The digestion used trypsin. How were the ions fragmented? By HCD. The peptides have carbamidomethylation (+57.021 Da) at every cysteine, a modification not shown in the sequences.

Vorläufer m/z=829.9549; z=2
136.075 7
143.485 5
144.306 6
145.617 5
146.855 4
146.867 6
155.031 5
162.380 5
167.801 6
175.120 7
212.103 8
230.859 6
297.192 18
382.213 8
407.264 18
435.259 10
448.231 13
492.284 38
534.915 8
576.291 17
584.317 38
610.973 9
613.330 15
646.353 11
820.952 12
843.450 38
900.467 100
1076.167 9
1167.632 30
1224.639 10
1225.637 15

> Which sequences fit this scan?
[Gln->pyro-Glu]-QPLLGPGLGPGLGASWR [very high]

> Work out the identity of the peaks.
y1	175.120
internal GPG	212.103
a4	407.264
b4	435.259
y3	448.231
b5	492.284
y5	576.291
y12^2	584.317
b7	646.353
p-18^2	820.952
y8	843.450
y9	900.467
y12	1167.632
y13	1224.639
y13 M+1	1225.637

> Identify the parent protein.
Solute carrier family 49 member 4 (SLC49A4, Q96SL1), residues 12 to 28.